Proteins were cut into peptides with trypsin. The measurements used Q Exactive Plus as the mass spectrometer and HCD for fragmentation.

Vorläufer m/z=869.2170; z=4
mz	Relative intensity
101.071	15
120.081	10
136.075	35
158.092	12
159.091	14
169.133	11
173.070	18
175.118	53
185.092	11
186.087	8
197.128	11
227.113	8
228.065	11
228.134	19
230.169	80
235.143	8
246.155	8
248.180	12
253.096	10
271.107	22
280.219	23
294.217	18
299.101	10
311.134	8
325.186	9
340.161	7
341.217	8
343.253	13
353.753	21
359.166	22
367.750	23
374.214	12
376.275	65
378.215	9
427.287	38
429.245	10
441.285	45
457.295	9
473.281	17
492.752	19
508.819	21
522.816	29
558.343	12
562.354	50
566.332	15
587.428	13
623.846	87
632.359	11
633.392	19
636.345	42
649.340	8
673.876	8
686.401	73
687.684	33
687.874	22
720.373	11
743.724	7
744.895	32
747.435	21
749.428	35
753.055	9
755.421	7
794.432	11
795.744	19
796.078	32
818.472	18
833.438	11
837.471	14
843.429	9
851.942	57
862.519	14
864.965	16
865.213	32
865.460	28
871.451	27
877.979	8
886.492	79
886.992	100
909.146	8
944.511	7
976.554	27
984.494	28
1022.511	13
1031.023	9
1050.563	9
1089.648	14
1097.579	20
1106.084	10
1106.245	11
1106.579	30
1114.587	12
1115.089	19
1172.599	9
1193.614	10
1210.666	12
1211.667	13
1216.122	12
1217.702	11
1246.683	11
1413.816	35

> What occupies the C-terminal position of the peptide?
Arginine, i.e. R.

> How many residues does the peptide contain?
It contains 25 residues.

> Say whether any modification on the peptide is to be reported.
Yes (a TMT 6/10/11-plex tag on the N-terminus and a TMT 6/10/11-plex tag on K1).

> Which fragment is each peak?
175.118 → y1
246.155 → y2
374.214 → y3
473.281 → y4
636.345 → y5
749.428 → y6
862.519 → y7
976.554 → y8
1089.648 → y9
1217.702 → y10
1413.816 → y12
886.492 → y15++
1050.563 → y18++
1114.587 → y19++
587.428 → b1
294.217 → b1++
367.750 → b2++
441.285 → b3++
522.816 → b4++
566.332 → b5++
1246.683 → b6
623.846 → b6++
687.874 → b7++
744.895 → b8++
794.432 → b9++
851.942 → b10++
649.340 → b12+++
1031.023 → b13++
687.684 → b13+++
753.055 → b15+++
795.744 → b16+++
833.438 → b17+++
871.451 → b18+++
909.146 → b19+++
158.092 → y1-NH3
877.979 → y15-NH3++
1106.084 → y19-NH3++
843.429 → b10-NH3++
1022.511 → b13-NH3++
864.965 → precursor-NH3++++
169.133 → internal PV-CO
197.128 → internal PV
228.134 → internal VQ
325.186 → internal PVQ
341.217 → internal VQL
359.166 → internal DSR
101.071 → immonium Q
120.081 → immonium F
136.075 → immonium Y
230.169 → whole tag
796.078 → b16+++ 13C
865.213 → precursor-NH3++++ 13C
865.460 → precursor-NH3++++ 13C2
886.992 → y15++ 13C
1115.089 → y19++ 13C

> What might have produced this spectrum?
[TMT6plex]-K[TMT6plex]FFYSDQNVDSRDPVQLNLLYVQAR
Confidence in the match: confident, 99%

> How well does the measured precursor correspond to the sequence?
The mass error is -3.4 ppm, as the calculated m/z is 869.2200.

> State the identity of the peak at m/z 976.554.
You are looking at y8 at m/z 976.554, which corresponds to the last 8 residues (NLLYVQAR), charge 1+.

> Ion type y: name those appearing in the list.
y1, y2, y3, y4, y5, y6, y7, y8, y9, y10, y12, y15, y18 and y19.

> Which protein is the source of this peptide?
Talin-1 (Tln1, P26039), residues 196 to 220 (not unique: other genes encoding it, 1).